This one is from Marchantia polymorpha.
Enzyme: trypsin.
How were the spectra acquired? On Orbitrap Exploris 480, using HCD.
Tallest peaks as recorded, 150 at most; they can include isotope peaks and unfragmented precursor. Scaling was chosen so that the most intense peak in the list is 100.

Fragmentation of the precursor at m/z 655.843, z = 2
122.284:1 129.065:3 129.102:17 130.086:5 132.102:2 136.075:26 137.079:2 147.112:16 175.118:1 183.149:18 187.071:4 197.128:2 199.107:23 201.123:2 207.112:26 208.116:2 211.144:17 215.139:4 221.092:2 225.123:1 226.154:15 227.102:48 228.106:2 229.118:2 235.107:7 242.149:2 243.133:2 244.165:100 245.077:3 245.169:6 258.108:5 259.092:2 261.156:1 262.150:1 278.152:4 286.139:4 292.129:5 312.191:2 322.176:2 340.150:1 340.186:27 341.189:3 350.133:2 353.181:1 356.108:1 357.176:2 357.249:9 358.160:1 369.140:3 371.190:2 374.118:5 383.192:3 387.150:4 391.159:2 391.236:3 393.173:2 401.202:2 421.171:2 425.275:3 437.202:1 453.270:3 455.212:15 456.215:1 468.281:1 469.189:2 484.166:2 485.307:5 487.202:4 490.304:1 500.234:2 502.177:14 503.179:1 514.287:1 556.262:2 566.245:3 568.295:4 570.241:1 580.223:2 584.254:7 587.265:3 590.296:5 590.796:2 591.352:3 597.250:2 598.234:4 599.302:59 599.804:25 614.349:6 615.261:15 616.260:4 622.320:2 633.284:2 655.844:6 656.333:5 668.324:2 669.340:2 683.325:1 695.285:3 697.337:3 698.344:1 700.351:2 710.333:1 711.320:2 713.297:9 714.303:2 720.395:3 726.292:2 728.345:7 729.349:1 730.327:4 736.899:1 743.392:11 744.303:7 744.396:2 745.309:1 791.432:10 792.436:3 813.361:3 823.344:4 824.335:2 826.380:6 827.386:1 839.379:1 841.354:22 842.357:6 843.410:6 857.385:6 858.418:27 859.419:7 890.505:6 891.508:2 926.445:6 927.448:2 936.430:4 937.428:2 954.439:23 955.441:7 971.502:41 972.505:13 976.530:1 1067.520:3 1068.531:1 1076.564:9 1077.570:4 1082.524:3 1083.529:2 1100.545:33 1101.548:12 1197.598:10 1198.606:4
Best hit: LPELDEEQIPK, 0.99
Formula: C58H95N13O21
Calculated mass: 1309.6765 Da
Explained intensity: 72%
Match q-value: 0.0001
Source protein: WD repeat-containing protein 74 (AXG93_1842s1160, A0A176WGD3)
Measured neutral mass: 1309.671 Da
Residues the ladder does not order: none
Fragment assignments:
147.112: y1
244.165: y2
357.249: y3
485.307: y4
614.349: y5
743.392: y6
858.418: y7
971.502: y8
1100.545: y9
1197.598: y10
599.302: y10++
211.144: b2
340.186: b3
453.270: b4
568.295: b5
697.337: b6
826.380: b7
954.439: b8
1067.520: b9
129.102: y1-H2O
130.086: y1-NH3
226.154: y2-H2O
468.281: y4-NH3
1082.524: y9-H2O
590.296: y10-H2O++
322.176: b3-H2O
936.430: b8-H2O
183.149: a2
312.191: a3
425.275: a4
669.340: a6
926.445: a8
655.844: precursor++
199.107: PE-CO internal
201.123: LD-CO internal
215.139: EL-CO internal
225.123: EL-H2O internal
227.102: PE internal
229.118: LD internal
242.149: QI internal
243.133: EL internal
245.077: DE internal
258.108: EQ internal
259.092: EE internal
340.150: ELD-H2O internal
353.181: EQI-H2O internal
356.108: DEE-H2O internal
358.160: ELD internal
369.140: EEQ-H2O internal
371.190: EQI internal
374.118: DEE internal
387.150: EEQ internal
455.212: PELD internal
487.202: ELDE internal
500.234: EEQI internal
502.177: DEEQ internal
584.254: PELDE internal
713.297: PELDEE internal
228.106: PE internal M+1
245.169: y2 M+1
341.189: b3 M+1
456.215: PELD internal M+1
503.179: DEEQ internal M+1
590.796: y10-H2O++ M+1
599.804: y10++ M+1
698.344: b6 M+1
714.303: PELDEE internal M+1
744.396: y6 M+1
827.386: b7 M+1
859.419: y7 M+1
927.448: a8 M+1
937.428: b8-H2O M+1
955.441: b8 M+1
972.505: y8 M+1
1068.531: b9 M+1
1083.529: y9-H2O M+1
1101.548: y9 M+1
1198.606: y10 M+1
Probable second peptide in the scan: AYGEVAETVIMK, charge 2, m/z 655.84; its peaks: b2 235.107, y2 278.152, b3 292.129, y3 391.236, b4 421.171, y4 490.304, y5 591.352, y6 720.395, y7 791.432, y8 890.505, y10 1076.564